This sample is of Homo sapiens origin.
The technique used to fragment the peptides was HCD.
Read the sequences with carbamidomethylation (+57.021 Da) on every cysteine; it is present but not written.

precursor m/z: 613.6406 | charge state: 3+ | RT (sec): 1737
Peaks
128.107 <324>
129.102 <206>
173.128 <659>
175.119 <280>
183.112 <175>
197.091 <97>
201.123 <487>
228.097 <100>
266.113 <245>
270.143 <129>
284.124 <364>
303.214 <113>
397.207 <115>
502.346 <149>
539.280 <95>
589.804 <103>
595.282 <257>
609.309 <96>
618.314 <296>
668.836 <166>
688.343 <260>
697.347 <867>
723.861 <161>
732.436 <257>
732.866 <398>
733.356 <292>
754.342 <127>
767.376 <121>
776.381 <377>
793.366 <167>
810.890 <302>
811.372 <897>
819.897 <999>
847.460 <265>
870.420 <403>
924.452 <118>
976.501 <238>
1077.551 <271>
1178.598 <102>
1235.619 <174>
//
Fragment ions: {"175.119": "y1", "303.214": "y2", "502.346": "y4", "732.436": "y6", "847.460": "y7", "976.501": "y8", "1077.551": "y9", "539.280": "y9^2", "1178.598": "y10", "589.804": "y10^2", "1235.619": "y11", "618.314": "y11^2", "668.836": "y12^2", "697.347": "y13^2", "732.866": "y14^2", "776.381": "y15^2", "819.897": "y16^2", "870.420": "y17^2", "201.123": "b2", "609.309": "y11-18^2", "688.343": "y13-18^2", "723.861": "y14-18^2", "767.376": "y15-18^2", "810.890": "y16-18^2", "183.112": "b2-18", "270.143": "b3-18", "173.128": "a2"}
Peptide candidates:
1) VTSSAGTGTTEDTEAKKR (confidence 99%)
Chemical formula: C73H127N23O32
Mass error: -1.0 ppm
Share of listed intensity explained: 71%
Protein's organism: Homo sapiens
Neutral mass: 1837.900 Da